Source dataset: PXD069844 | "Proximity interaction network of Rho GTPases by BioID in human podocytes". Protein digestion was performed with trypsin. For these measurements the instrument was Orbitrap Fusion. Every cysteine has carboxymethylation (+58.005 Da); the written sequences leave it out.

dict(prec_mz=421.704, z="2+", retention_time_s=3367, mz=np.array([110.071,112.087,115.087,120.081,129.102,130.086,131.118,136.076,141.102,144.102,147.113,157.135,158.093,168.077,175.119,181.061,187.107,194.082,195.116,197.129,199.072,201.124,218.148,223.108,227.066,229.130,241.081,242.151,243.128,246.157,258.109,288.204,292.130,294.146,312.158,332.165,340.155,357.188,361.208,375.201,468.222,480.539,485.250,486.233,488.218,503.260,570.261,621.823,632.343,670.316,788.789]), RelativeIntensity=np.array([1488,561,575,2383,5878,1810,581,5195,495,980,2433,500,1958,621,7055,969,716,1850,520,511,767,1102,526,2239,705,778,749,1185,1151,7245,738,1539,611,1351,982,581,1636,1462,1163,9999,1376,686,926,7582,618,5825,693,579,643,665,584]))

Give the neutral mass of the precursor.
Subtract 1.00728 from the m/z and multiply the result by 2: 841.393 Da.

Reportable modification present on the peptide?
Yes; cyclisation to pyroglutamate on the N-terminus.

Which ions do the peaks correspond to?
[(175.119, "y1 +R"), (246.157, "y2 +A"), (375.201, "y3 +E"), (503.260, "y4 +Q"), (227.066, "b2 +[Gln->pyro-Glu]-QD"), (340.155, "b3 +L"), (158.093, "y1-NH3"), (229.130, "y2-NH3"), (357.188, "y3-H2O"), (485.250, "y4-H2O"), (486.233, "y4-NH3"), (243.128, "y4-H2O++"), (199.072, "a2"), (312.158, "a3"), (242.151, "internal LQ"), (258.109, "internal QE"), (112.087, "immonium R-NH3")]

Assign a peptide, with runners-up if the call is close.
[Gln->pyro-Glu]-QDLQEAR [secure]

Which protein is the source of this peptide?
Merlin (NF2, P35240), residues 456 to 462.

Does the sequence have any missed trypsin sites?
No site was missed.

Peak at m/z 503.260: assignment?
The m/z 503.260 peak is y4, meaning the last 4 residues (QEAR), charge 1+.